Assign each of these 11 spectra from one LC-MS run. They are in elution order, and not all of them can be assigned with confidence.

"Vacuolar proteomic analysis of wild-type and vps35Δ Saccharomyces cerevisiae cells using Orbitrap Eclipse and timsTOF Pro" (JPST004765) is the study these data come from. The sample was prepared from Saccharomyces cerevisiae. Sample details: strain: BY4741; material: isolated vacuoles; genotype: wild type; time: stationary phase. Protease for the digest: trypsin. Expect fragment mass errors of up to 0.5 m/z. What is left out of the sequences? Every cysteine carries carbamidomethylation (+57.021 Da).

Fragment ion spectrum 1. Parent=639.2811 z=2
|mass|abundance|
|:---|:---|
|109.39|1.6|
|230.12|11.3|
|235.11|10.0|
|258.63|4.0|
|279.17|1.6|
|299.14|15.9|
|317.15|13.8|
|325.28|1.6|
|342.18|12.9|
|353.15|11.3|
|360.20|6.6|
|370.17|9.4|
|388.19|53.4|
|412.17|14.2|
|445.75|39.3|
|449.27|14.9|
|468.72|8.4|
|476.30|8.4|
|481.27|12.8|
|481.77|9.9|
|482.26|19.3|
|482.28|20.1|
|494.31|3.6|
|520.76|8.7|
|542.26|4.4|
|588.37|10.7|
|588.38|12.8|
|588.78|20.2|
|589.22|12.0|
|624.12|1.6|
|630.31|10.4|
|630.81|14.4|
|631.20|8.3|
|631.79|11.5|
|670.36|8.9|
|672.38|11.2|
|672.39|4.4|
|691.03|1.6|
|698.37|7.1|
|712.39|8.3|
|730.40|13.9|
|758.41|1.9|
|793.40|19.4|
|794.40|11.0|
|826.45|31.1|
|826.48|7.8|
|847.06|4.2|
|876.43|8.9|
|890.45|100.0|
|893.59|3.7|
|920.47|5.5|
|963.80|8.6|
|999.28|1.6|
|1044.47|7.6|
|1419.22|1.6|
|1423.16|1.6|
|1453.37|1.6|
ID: SGGDAPGM(ox)NSNVR (prob. 0.99)
Identified fragments: 793.40 (y7) | 890.45 (y8) | 445.75 (y8^2) | 481.27 (y9^2) | 317.15 (b4) | 542.26 (b7) | 299.14 (b4-18) | 370.17 (b5-18) | 360.20 (a5) | 388.19 (b5 or y3) | 630.31 (precursor-18^2) | 794.40 (y7 isotope)

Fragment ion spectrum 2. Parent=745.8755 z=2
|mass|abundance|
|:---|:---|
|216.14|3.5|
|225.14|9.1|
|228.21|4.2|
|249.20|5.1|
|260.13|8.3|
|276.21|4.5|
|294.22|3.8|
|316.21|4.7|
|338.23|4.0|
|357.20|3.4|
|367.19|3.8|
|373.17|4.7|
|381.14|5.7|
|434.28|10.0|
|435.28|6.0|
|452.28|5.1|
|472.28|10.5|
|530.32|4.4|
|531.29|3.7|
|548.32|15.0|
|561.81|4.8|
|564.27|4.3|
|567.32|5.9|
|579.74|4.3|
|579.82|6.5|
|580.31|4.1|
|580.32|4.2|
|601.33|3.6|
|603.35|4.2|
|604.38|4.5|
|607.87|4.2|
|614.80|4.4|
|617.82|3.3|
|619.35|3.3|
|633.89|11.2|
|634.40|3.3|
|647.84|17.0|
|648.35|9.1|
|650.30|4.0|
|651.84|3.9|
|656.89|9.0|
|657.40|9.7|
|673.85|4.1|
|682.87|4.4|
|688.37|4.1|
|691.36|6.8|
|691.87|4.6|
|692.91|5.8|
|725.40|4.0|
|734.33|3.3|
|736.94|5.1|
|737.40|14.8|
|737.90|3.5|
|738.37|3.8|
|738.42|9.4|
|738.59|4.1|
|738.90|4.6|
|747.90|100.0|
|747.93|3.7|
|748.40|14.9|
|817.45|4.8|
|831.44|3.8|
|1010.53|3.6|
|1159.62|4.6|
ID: KVDEGSDVLNTWK (prob. 0.45)
Identified fragments: 434.28 (y3) | 548.32 (y4) | 228.21 (b2) | 472.28 (b4) | 316.21 (y2-17) | 530.32 (y4-18)

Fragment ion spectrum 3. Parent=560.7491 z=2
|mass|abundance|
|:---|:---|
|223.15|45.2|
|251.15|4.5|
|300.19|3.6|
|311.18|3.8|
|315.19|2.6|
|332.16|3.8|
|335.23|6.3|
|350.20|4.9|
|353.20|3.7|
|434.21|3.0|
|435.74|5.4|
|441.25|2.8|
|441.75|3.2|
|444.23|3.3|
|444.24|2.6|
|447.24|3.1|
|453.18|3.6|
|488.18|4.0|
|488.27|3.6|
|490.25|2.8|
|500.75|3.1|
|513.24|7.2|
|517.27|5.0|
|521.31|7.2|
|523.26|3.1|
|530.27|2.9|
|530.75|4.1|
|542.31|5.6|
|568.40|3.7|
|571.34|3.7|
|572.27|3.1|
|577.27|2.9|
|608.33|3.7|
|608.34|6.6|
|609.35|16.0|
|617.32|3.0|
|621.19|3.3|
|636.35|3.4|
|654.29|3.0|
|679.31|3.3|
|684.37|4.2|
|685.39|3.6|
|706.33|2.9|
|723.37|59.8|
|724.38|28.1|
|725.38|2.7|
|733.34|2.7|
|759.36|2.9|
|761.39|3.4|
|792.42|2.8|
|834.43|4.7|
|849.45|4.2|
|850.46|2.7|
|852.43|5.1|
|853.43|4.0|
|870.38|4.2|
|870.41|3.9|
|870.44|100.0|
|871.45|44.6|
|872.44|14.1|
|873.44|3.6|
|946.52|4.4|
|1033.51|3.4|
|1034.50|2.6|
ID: SYFDSWSTK (prob. 0.99)
Identified fragments: 335.23 (y3) | 521.31 (y4) | 608.34 (y5) | 723.37 (y6) | 870.44 (y7) | 1033.51 (y8) | 251.15 (b2) | 513.24 (b4) | 706.33 (y6-17) | 852.43 (y7-18) | 223.15 (a2) | 724.38 (y6 isotope) | 871.45 (y7 isotope) | 1034.50 (y8 isotope)

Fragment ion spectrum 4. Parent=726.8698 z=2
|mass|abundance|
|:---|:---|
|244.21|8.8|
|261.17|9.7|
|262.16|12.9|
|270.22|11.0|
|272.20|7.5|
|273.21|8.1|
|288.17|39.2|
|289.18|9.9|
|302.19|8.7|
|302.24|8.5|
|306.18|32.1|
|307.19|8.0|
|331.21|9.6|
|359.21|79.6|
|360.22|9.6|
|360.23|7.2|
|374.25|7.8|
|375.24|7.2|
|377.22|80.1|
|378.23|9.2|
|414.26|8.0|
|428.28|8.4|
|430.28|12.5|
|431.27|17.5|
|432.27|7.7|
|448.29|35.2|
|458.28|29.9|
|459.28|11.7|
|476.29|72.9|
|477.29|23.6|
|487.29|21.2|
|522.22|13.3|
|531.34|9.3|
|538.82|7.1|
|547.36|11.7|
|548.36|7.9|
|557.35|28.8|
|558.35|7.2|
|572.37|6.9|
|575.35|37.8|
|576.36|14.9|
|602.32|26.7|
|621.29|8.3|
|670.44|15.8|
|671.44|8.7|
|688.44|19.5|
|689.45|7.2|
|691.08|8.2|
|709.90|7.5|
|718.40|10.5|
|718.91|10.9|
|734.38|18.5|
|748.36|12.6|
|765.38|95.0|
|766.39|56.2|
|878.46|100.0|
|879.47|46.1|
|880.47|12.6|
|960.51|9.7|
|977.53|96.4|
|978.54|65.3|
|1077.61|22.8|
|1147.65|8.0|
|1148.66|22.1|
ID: GFTAVVIYDNEPK (prob. 0.99)
Identified fragments: 244.21 (y2) | 487.29 (y4) | 602.32 (y5) | 765.38 (y6) | 878.46 (y7) | 977.53 (y8) | 538.82 (y9^2) | 1147.65 (y10) | 306.18 (b3) | 377.22 (b4) | 476.29 (b5) | 575.35 (b6) | 688.44 (b7) | 748.36 (y6-17) | 374.25 (y6-18^2) | 960.51 (y8-17) | 288.17 (b3-18) | 359.21 (b4-18) | 458.28 (b5-18) | 557.35 (b6-18) | 670.44 (b7-18) | 448.29 (a5) | 547.36 (a6) | 360.22 (b4-18 isotope) | 378.23 (b4 isotope) | 459.28 (b5-18 isotope) | 477.29 (b5 isotope) | 576.36 (b6 isotope) | 671.44 (b7-18 isotope) | 689.45 (b7 isotope) | 766.39 (y6 isotope) | 879.47 (y7 isotope) | 978.54 (y8 isotope)

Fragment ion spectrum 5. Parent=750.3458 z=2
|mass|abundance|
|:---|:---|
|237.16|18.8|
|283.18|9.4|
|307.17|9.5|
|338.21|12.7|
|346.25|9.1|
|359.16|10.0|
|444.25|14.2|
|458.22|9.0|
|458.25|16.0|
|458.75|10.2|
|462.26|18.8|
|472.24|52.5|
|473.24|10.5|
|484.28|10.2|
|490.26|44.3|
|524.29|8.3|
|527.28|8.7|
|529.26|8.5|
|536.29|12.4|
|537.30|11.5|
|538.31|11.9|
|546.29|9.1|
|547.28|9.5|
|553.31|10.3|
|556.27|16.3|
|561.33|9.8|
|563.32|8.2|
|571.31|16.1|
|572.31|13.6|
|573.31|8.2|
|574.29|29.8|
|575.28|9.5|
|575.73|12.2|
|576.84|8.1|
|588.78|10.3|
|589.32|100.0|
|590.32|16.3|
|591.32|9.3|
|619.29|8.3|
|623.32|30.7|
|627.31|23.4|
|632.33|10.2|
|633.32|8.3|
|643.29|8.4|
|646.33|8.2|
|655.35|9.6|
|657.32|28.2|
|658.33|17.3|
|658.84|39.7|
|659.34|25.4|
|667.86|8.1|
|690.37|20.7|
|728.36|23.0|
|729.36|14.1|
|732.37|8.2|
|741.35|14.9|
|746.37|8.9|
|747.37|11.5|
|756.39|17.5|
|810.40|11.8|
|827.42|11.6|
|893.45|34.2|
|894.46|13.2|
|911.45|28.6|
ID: SSDSLVTDSAAGATAF (prob. 0.90)
Identified fragments: 237.16 (y2) | 338.21 (y3) | 537.30 (y6) | 810.40 (y9) | 911.45 (y10) | 490.26 (b5) | 589.32 (b6) | 690.37 (b7) | 359.16 (b4-18) | 472.24 (b5-18) | 571.31 (b6-18) | 462.26 (a5) | 561.33 (a6) | 741.35 (precursor-18^2) | 473.24 (b5-18 isotope)

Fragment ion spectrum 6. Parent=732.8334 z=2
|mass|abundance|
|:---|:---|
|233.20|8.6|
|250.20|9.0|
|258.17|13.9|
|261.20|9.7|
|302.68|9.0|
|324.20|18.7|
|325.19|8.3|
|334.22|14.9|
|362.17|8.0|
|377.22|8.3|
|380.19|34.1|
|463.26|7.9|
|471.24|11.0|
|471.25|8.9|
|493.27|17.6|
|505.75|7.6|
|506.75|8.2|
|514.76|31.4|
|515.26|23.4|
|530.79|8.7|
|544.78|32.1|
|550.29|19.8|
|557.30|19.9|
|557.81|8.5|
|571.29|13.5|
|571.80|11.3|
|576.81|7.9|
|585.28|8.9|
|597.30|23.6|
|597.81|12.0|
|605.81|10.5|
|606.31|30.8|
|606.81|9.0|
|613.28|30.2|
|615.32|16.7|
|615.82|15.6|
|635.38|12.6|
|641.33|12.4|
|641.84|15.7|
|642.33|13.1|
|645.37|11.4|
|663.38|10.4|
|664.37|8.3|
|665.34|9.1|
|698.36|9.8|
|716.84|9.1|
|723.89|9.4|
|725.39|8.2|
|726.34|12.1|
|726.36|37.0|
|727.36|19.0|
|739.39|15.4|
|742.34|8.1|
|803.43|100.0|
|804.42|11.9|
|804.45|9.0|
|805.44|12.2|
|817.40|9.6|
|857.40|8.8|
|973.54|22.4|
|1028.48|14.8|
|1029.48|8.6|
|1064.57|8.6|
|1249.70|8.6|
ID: EHAM(ox)GAIMNGISAF (prob. 0.50)
Identified fragments: 324.20 (y3) | 739.39 (y7) | 613.28 (b6) | 726.36 (b7) | 857.40 (b8) | 1028.48 (b10) | 514.76 (b10^2) | 505.75 (b10-18^2) | 585.28 (a6) | 698.36 (a7) | 723.89 (precursor-18^2) | 727.36 (b7 isotope) | 1029.48 (b10 isotope)

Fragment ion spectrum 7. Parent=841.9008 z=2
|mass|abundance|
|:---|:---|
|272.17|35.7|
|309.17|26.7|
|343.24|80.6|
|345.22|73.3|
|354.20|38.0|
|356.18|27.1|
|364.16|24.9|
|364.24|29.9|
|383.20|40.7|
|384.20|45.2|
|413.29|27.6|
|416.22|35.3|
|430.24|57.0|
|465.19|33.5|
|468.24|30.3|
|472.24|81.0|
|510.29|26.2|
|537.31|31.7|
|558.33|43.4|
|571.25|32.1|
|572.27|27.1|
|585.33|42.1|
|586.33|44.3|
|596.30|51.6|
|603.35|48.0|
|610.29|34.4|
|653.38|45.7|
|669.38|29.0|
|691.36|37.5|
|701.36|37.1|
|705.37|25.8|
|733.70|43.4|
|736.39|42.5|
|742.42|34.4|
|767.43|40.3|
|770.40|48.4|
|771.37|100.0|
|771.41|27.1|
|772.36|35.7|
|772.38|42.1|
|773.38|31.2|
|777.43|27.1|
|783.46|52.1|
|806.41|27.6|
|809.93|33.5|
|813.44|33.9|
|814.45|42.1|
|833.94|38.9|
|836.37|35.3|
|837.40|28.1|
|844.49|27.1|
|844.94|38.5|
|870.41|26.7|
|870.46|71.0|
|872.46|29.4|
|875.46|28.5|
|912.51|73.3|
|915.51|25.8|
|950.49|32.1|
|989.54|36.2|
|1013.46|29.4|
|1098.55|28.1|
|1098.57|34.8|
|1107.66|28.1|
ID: AAEAELDLVTDM(ox)FNK (prob. 0.99)
Identified fragments: 771.37 (y6) | 870.46 (y7) | 1098.57 (y9) | 806.41 (y14^2) | 272.17 (b3) | 343.24 (b4) | 472.24 (b5) | 585.33 (b6) | 813.44 (b8) | 912.51 (b9) | 1013.46 (b10) | 537.31 (y4-18)

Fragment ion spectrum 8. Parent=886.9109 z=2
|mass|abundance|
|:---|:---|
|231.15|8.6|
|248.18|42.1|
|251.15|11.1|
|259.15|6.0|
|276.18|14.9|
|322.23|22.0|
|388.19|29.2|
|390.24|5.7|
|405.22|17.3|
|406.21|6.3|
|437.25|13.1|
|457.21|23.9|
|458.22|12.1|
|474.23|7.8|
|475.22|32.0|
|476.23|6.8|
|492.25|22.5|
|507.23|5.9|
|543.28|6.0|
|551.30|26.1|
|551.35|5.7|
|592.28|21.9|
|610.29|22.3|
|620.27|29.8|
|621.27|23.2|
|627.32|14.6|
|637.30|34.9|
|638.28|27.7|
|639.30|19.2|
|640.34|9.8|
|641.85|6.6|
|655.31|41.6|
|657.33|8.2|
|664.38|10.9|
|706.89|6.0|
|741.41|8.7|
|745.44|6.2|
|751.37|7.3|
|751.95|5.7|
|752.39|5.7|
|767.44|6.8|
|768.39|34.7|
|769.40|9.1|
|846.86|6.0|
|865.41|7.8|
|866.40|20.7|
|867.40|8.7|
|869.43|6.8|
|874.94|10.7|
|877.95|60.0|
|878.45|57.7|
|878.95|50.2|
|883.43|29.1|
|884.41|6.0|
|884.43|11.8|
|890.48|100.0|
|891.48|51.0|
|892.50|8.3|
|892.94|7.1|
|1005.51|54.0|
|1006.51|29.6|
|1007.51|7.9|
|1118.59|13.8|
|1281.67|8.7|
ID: QFESYIDPEINDFR (prob. 0.99)
Identified fragments: 322.23 (y2) | 437.25 (y3) | 551.30 (y4) | 664.38 (y5) | 890.48 (y7) | 1005.51 (y8) | 1118.59 (y9) | 1281.67 (y10) | 276.18 (b2) | 405.22 (b3) | 492.25 (b4) | 655.31 (b5) | 768.39 (b6) | 883.43 (b7) | 259.15 (b2-17) | 388.19 (b3-17) | 474.23 (b4-18) | 475.22 (b4-17) | 637.30 (b5-18) | 751.37 (b6-17) | 865.41 (b7-18) | 866.40 (b7-17) | 248.18 (a2) | 627.32 (a5) | 877.95 (precursor-18^2) | 406.21 (b3 isotope) | 476.23 (b4-17 isotope) | 769.40 (b6 isotope) | 867.40 (b7-17 isotope) | 884.41 (b7 isotope) | 891.48 (y7 isotope) | 1006.51 (y8 isotope)

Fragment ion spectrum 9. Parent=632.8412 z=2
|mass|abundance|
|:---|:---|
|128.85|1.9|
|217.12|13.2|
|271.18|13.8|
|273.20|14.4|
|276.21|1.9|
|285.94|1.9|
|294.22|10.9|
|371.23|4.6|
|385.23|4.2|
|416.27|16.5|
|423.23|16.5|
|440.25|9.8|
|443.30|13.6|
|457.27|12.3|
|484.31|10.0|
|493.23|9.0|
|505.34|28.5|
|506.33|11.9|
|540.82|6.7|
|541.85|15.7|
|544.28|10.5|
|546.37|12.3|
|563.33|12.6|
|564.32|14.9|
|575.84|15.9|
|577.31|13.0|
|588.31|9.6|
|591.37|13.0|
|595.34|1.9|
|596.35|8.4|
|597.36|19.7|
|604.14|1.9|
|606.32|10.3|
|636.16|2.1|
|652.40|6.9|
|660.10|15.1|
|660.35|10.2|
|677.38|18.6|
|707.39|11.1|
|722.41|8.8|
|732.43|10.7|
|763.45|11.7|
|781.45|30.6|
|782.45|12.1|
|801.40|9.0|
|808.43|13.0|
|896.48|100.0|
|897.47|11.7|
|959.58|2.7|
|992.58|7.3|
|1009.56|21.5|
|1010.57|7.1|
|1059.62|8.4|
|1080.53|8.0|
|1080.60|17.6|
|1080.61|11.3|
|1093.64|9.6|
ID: ALAIDEFTLGSK (prob. 0.99)
Identified fragments: 505.34 (y5) | 652.40 (y6) | 781.45 (y7) | 896.48 (y8) | 1009.56 (y9) | 1080.60 (y10) | 540.82 (y10^2) | 597.36 (y11^2) | 484.31 (b5) | 217.12 (y2-17) | 273.20 (y3-18) | 763.45 (y7-18) | 992.58 (y9-17) | 595.34 (b6-18) | 732.43 (a7) | 506.33 (y5 isotope) | 782.45 (y7 isotope) | 897.47 (y8 isotope) | 1010.57 (y9 isotope)

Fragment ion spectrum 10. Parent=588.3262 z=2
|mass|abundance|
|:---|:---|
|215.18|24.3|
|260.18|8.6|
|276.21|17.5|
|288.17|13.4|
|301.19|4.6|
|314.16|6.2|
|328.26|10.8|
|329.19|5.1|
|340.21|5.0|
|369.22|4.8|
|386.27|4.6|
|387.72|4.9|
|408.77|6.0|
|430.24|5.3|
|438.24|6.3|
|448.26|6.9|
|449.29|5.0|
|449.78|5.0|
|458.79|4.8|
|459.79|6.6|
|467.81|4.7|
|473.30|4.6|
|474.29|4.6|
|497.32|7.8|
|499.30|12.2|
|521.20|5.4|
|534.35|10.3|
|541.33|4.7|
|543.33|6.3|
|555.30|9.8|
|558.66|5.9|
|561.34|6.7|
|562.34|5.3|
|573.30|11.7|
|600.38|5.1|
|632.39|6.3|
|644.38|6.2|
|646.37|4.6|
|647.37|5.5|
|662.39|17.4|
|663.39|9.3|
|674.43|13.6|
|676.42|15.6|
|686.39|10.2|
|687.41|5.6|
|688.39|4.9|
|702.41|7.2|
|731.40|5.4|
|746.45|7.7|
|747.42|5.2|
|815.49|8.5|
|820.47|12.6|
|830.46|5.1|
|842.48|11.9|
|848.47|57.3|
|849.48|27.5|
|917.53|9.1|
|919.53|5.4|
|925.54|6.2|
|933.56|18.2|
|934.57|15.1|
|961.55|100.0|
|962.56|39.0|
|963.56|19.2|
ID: FKGDITWLPV (prob. 0.99)
Identified fragments: 215.18 (y2) | 328.26 (y3) | 276.21 (b2) | 448.26 (b4) | 561.34 (b5) | 662.39 (b6) | 848.47 (b7) | 961.55 (b8) | 430.24 (b4-18) | 543.33 (b5-18) | 644.38 (b6-18) | 830.46 (b7-18) | 820.47 (a7) | 933.56 (a8) | 663.39 (b6 isotope) | 849.48 (b7 isotope) | 962.56 (b8 isotope)

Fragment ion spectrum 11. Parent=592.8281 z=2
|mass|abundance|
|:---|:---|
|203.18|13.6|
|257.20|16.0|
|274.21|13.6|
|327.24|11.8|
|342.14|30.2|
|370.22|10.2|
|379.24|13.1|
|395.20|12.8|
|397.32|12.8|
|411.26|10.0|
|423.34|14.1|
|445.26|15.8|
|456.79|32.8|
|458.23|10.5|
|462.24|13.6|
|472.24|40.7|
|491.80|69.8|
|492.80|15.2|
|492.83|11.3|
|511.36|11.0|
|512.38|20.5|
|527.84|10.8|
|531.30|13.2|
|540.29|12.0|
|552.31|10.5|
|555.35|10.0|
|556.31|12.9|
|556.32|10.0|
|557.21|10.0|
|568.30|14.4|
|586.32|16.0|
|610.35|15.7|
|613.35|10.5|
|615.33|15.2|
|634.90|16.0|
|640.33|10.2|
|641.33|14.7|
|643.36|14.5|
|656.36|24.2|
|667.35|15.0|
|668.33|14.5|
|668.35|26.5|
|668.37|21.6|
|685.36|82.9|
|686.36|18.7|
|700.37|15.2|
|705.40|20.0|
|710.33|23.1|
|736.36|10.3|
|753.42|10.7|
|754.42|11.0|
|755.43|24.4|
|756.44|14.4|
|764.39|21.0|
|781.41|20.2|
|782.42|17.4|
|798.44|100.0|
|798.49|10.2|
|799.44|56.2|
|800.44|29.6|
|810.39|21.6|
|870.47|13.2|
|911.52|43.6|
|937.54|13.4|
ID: NLVNDEIIAAL (prob. 0.99)
Identified fragments: 203.18 (y2) | 274.21 (y3) | 327.24 (b3) | 556.31 (b5) | 685.36 (b6) | 798.44 (b7) | 911.52 (b8) | 423.34 (b4-18) | 667.35 (b6-18) | 668.35 (b6-17) | 781.41 (b7-17) | 686.36 (b6 isotope)